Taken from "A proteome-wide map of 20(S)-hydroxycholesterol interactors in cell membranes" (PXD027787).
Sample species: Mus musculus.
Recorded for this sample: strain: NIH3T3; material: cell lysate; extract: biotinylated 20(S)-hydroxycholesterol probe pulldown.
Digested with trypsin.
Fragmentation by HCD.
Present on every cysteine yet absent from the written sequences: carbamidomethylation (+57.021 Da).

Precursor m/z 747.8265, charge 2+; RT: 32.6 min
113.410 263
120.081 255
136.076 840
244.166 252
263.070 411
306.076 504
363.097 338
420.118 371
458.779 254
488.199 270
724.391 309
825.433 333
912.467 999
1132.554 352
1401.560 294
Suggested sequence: (+43.01)-DM(+15.99)GGYSTTTDFIK
Confidence: probable, 90%
Precursor error: +2.7 ppm
Intensity explained: 71%
Bonds covered: 6 of 12
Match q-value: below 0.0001
Protein: Isocitrate dehydrogenase [NAD] subunit, mitochondrial (Idh3b, Q91VA7)
Protein's organism: Mus musculus
Measured neutral mass: 1493.638 Da
Order not fixed by the main ion series: D1-M2, T8-K13
Fragment matches:
m/z 724.391: y6
m/z 825.433: y7 +T
m/z 912.467: y8 +S
m/z 1132.554: y10 +GY
m/z 306.076: b2 +(+43.01)-DM(+15.99)
m/z 363.097: b3 +G
m/z 420.118: b4 +G
m/z 120.081: imm(F)
m/z 136.076: imm(Y)